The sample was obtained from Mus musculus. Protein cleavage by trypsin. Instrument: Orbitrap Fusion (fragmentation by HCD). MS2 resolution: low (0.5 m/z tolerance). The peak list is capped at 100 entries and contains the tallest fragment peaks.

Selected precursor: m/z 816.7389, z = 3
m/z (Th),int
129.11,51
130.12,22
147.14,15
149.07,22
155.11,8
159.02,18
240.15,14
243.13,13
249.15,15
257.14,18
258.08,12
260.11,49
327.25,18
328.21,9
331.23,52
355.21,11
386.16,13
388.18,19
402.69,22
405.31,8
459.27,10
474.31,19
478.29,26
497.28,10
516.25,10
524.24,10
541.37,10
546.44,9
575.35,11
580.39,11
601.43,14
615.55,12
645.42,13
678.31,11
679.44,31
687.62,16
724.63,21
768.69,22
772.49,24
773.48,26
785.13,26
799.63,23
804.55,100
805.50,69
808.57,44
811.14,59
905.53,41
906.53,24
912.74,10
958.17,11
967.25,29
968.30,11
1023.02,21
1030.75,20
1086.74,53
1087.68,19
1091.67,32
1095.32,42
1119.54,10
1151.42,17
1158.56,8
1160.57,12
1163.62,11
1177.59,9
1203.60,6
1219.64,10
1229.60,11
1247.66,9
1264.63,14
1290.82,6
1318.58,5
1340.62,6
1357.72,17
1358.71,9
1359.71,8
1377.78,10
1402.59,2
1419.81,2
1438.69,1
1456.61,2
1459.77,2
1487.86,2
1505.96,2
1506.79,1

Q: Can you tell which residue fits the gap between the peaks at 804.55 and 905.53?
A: They sit 100.98 apart, and that matches threonine (T) (residue mass 101.05).

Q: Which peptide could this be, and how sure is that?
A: {"MQQQEQKEQAQWTPTKFPSK": 0.99}

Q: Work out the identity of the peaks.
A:
y7 804.55
prec-H2O^3+ 811.14
y3 331.23
y1-H2O 129.11
b2 260.11
y18^2+ 1095.32
y8 905.53
y9 1091.67
b11^2+ 679.44
y16^2+ 967.25
b6 or y19^3+ 773.48
y4 478.29
y8 isotope 906.53
b12^2+ 772.49
b3 388.18
immonium W 159.02
b11 1357.72
y1 147.14
b5 or y16^3+ 645.42
b2-NH3 243.13
b10^2+ 615.55
y16-H2O^2+ 958.17
b10 1229.60
y10 1219.64
b4 516.25
y9^2+ 546.44
b11 isotope 1358.71
b9 1158.56
b11-NH3 1340.62
y11 1290.82